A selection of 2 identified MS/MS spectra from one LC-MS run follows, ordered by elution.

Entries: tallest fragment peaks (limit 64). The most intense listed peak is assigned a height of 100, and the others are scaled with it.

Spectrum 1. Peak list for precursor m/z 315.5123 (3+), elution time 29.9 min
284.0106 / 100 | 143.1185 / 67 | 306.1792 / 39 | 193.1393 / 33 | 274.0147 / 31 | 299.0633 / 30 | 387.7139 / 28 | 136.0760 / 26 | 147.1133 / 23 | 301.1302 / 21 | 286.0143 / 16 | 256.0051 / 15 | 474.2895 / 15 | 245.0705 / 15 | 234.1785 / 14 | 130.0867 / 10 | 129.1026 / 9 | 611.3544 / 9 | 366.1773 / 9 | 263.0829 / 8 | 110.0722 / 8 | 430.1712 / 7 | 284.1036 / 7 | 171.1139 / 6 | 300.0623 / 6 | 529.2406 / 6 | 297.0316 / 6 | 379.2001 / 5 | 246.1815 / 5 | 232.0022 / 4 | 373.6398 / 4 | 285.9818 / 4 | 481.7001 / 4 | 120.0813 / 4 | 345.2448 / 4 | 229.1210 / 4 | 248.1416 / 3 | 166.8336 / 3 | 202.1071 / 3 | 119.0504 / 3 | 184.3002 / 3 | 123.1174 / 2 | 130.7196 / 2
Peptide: GLYHEVVK
Conf.: 99%
Monoisotopic mass: 943.5127 Da
Peak assignments:
mz,ion
147.1133,y1
246.1815,y2
345.2448,y3
474.2895,y4
611.3544,y5
306.1792,y5²⁺
387.7139,y6²⁺
171.1139,b2
129.1026,y1-H2O
130.0867,y1-NH3
379.2001,y6-NH3²⁺
143.1185,a2
366.1773,HEV internal
430.1712,YHE internal
529.2406,YHEV internal
110.0722,imm(H)
136.0760,imm(Y)

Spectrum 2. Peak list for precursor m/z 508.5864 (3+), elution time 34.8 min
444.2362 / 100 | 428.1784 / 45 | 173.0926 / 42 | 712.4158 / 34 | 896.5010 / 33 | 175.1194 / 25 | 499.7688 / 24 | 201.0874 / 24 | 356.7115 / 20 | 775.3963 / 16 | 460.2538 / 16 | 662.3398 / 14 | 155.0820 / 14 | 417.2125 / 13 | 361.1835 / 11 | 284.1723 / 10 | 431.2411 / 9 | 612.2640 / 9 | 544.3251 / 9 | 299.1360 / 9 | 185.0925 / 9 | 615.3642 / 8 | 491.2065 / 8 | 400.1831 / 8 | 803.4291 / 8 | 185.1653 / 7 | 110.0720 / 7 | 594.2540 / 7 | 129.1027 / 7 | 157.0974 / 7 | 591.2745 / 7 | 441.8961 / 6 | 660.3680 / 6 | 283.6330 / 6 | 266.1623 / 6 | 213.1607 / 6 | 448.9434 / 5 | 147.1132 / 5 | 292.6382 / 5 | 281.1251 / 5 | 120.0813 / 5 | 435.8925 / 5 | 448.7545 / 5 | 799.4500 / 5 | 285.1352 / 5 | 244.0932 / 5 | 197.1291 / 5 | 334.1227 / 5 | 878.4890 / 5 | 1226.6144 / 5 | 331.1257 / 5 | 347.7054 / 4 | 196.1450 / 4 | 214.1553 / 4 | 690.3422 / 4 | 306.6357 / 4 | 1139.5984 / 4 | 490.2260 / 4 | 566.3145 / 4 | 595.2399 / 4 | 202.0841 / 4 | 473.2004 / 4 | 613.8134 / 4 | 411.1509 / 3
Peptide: AEPSNEPSPALFHK
Conf.: 99%
Monoisotopic mass: 1522.7416 Da
Peak assignments:
mz,ion
147.1132,y1
284.1723,y2
431.2411,y3
544.3251,y4
615.3642,y5
712.4158,y6
356.7115,y6²⁺
799.4500,y7
896.5010,y8
448.7545,y8²⁺
1226.6144,y11
613.8134,y11²⁺
662.3398,y12²⁺
441.8961,y12³⁺
201.0874,b2
129.1027,y1-H2O
266.1623,y2-H2O
878.4890,y8-H2O
173.0926,a2
281.1251,PSN-H2O internal
299.1360,PSN internal
331.1257,SNE internal
428.1784,EPSN internal
612.2640,PSNEPS internal
110.0720,imm(H)
120.0813,imm(F)

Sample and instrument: The material is from Homo sapiens. How were the ions fragmented? By HCD.